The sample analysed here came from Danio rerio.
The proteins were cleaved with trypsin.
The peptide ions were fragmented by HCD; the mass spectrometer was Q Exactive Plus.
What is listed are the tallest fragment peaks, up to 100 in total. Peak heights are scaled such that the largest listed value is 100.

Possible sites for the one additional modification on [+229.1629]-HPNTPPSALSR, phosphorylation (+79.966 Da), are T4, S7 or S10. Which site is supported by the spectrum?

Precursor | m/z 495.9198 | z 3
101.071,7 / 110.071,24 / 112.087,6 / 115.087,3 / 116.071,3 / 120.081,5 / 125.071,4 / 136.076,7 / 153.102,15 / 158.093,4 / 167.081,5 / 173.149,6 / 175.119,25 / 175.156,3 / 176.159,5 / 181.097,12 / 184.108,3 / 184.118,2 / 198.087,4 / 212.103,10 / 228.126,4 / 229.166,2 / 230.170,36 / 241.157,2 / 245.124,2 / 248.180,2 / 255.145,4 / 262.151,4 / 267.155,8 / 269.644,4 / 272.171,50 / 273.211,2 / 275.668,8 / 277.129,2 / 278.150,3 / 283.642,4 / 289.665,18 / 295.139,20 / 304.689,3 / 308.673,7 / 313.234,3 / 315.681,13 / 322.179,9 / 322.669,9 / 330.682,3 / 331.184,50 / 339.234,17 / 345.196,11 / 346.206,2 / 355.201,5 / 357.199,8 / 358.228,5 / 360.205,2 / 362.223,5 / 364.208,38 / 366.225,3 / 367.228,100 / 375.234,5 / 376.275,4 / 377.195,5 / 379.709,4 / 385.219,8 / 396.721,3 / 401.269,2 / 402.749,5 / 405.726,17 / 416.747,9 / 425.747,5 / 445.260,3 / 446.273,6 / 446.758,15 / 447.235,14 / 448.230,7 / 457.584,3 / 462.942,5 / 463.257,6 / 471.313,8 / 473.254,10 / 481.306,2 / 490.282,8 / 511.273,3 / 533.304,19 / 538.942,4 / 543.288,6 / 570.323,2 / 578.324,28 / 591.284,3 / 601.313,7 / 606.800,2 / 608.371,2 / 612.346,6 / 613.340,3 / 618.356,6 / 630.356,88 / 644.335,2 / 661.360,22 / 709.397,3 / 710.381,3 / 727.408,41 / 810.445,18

Site: T4. Peptide: [+229.1629]-HPNT[+79.9663]PPSALSR. There is a fit between y7++ at 364.208, y6 at 630.356 and y7 at 727.408 and T4, and none between y7++ at 364.208, y6 at 630.356 and y7 at 727.408 and S7. The signal assigned to y7++ at 364.208, y6 at 630.356 and y7 at 727.408 is compatible with T4 and not with S10.

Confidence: 0.99
Marked peaks: 175.119 -> y1 | 262.151 -> y2 | 375.234 -> y3 | 446.273 -> y4 | 533.304 -> y5 | 267.155 -> y5++ | 630.356 -> y6 | 315.681 -> y6++ | 727.408 -> y7 | 364.208 -> y7++ | 367.228 -> b1 | 184.118 -> b1++ | 578.324 -> b3 | 289.665 -> b3++ | 158.093 -> y1-NH3 | 245.124 -> y2-NH3 | 612.346 -> y6-H2O | 709.397 -> y7-H2O | 710.381 -> y7-NH3 | 355.201 -> y7-H2O++ | 810.445 -> y8-H3PO4 | 405.726 -> y8-H3PO4++ | 511.273 -> y10-H3PO4++ | 661.360 -> b4-H3PO4 | 331.184 -> b4-H3PO4++ | 379.709 -> b5-H3PO4++ | 339.234 -> a1 | 463.257 -> precursor-H3PO4+++ | 184.108 -> internal-PN-CO | 212.103 -> internal-PN | 110.071 -> Imm-H | 112.087 -> Imm-R-NH3 | 230.170 -> cleaved tag